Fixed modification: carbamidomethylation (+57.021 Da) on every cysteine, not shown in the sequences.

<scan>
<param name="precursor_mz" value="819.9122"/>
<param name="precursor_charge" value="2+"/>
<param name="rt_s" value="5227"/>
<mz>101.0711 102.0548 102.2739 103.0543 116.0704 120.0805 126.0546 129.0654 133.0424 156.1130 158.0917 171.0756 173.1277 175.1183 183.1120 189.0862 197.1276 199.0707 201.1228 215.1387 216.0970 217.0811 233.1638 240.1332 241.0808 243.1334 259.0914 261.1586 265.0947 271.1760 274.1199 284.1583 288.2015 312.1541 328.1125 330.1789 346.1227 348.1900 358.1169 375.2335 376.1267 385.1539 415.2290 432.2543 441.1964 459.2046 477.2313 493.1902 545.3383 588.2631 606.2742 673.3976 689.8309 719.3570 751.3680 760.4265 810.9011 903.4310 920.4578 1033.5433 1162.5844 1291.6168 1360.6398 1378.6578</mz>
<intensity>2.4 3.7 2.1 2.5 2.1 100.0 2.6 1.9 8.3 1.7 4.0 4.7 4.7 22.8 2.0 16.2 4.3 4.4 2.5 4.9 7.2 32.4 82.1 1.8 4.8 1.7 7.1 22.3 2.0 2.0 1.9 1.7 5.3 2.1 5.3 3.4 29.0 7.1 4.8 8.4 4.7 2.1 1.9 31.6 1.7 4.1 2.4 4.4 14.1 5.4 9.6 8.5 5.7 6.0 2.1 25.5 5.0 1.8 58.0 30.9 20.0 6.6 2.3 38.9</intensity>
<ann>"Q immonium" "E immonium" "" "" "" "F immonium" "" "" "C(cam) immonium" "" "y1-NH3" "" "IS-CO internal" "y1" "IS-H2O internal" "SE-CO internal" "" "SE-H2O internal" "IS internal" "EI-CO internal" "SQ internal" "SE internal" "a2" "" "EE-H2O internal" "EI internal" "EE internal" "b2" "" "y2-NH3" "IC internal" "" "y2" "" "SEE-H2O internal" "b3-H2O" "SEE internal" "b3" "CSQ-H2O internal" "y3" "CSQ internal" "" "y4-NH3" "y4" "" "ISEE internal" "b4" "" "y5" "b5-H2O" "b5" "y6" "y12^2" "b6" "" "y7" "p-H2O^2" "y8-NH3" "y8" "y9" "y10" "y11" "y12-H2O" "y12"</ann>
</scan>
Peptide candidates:
1. FISEEICSQLGSLR (prob. 99%)
Modified residues: only the fixed ones
Formula: C70H115N19O24S
Theoretical neutral mass: 1637.8083 Da
Explained intensity: 94%
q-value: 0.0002
Protein: BMA-SPP-10 (bma-spp-10, A0A1U7F3L5)
Species: Brugia malayi
Precursor neutral mass: 1637.810 Da
Order not shown by the fragments: F1-I2

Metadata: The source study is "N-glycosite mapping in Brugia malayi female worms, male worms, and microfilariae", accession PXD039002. Species of origin: Brugia malayi. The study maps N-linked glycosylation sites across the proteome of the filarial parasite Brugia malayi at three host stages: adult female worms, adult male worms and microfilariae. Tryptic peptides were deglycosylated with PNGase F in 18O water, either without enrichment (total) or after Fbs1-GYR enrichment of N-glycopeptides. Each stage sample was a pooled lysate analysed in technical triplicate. The enzyme used for digestion was trypsin. Precursors were fragmented using HCD; instrument: Q Exactive.